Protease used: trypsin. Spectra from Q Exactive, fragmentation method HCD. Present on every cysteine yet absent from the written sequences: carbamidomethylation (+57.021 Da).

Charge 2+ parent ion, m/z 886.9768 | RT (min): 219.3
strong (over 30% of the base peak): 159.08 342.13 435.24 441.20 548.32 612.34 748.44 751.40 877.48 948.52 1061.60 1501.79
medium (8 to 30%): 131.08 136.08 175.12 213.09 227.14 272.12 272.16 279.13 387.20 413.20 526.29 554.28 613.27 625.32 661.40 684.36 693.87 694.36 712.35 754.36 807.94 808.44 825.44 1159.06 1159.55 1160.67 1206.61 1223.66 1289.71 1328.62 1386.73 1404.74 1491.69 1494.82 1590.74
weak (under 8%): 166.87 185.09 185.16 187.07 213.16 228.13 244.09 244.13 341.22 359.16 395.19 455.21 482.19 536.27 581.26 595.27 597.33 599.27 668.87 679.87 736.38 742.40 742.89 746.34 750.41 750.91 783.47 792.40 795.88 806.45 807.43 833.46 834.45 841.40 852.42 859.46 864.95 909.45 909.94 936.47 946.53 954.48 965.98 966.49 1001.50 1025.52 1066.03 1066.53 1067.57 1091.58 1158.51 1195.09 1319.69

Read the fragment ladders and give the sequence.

The precursor m/z of 886.9768 at charge 2+ translates to a neutral mass of 1771.939 Da.

y series, C-terminal end first, starting from the mass of water plus a proton (19.018):
y2 279.13: +260.11 = possibly L/I + M(+15.99), or P + Y (order not shown)
y3 435.24: +156.11 = R
y4 548.32: +113.08 = L/I
y5 661.40: +113.08 = L/I
y6 748.44: +87.04 = S
y7 877.48: +129.04 = E
y8 948.52: +71.04 = A
y9 1061.60: +113.08 = L/I
y10 1160.67: +99.07 = V
y11 1289.71: +129.04 = E
y12 1404.74: +115.03 = D
y13 1501.79: +97.05 = P
Difference between MH+ and the last y ion: 271.16 = a gap (residues unknown)

b ladder as read from the N-terminus, with a proton (1.007) as the base:
b2 159.08: +158.07 = possibly A + S, or G + T (order not shown)
b3 272.16: +113.08 = L/I
b? 712.35: +440.19 = a gap (residues unknown)
b? 825.44: +113.09 = L/I
b? 1025.52: +200.08 = possibly A + E (order not shown)
b? 1494.82: +469.30 = a gap (residues unknown)
Going from the last b ion to the whole peptide (MH+ minus water): 260.12 = possibly L/I + M(+15.99), or P + Y (order not shown)

These steps get as far as [158.07 Da]LPDEVLAESLLR[260.11 Da], leaving the gaps open. Leu and Ile weigh the same, so both are written L.

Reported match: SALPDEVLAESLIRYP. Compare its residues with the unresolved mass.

158.07 = SA (calculated 158.069)
260.11 = YP (calculated 260.116)
The peptide's calculated mass is 1771.936 Da.

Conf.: 99%
Identified fragments:
  279.13 y2
  435.24 y3
  548.32 y4
  661.40 y5
  748.44 y6
  877.48 y7
  948.52 y8
  1061.60 y9
  1160.67 y10
  1289.71 y11
  1404.74 y12
  1501.79 y13
  751.40 y13²⁺
  807.94 y14²⁺
  159.08 b2
  272.16 b3
  712.35 b7
  825.44 b8
  1025.52 b10
  1494.82 b14
  859.46 y7-H2O
  1386.73 y12-H2O
  693.87 y12-H2O²⁺
  694.36 y12-NH3²⁺
  742.40 y13-H2O²⁺
  834.45 y15-H2O²⁺
  595.27 b6-H2O
  807.43 b8-H2O
  131.08 a2
  684.36 a7
  185.09 internal PD-CO
  185.16 internal VL-CO
  213.09 internal PD
  213.16 internal VL
  342.13 internal PDE
  441.20 internal PDEV
  455.21 internal LPDE
  554.28 internal PDEVL
  625.32 internal PDEVLA
  136.08 imm Y
  742.89 y13-H2O²⁺+i
  808.44 y14²⁺+i